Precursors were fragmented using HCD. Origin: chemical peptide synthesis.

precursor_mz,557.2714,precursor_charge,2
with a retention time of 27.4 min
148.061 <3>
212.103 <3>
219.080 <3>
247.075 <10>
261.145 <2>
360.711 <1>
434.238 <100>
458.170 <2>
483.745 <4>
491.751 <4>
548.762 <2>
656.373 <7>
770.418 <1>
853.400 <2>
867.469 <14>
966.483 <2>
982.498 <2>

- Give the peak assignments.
  148.061: y1 +E, 261.145: y2 +L, 656.373: y6, 770.418: y7 +N, 867.469: y8 +P, 434.238: y8++, 982.498: y9 +D, 491.751: y9++, 247.075: b2 +MD, 458.170: b4 +PN, 853.400: b8, 966.483: b9 +L, 483.745: b9++, 219.080: a2, 548.762: precursor-NH3++, 212.103: internal-PN

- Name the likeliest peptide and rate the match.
  MDPNPRAALE [almost certain]

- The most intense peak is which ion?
  mz=434.238; ion=y8++; description=the last 8 residues (PNPRAALE), charge 2+

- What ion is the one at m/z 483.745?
  That peak, m/z 483.745, is b9++: the first 9 residues (MDPNPRAAL), charge 2+.

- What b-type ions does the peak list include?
  b2, b4, b8 and b9.